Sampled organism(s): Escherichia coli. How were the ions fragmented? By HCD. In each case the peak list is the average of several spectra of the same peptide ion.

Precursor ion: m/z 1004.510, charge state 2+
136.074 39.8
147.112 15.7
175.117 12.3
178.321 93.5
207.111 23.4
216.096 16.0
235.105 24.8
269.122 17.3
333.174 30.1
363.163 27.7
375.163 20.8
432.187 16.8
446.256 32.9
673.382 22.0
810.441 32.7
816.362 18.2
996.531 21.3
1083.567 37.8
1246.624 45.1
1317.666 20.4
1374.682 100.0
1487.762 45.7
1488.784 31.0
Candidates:
1. YAQSALGAYSSVHNIIADK, probability 99%
Formula: C89H138N24O29
Monoisotopic mass: 2007.0062 Da
Explained intensity: 78%
Order taken from the database: Y1-A2, S4-A5, S11-V12, N14-I15, A17-D18
Peak annotations: 1374.682 (y13) | 1487.762 (y14) | 1246.624 (y11) | 136.074 (Imm-Y) | 1083.567 (y10) | 446.256 (y4) | 810.441 (y7) | 1488.784 (y14 13C) | 333.174 (y3) | 363.163 (b3) | 235.105 (b2) | 207.111 (a2) | 673.382 (y6) | 996.531 (y9) | 1317.666 (y12) | 432.187 (b4-H2O) | 216.096 (int. QS) | 147.112 (y1)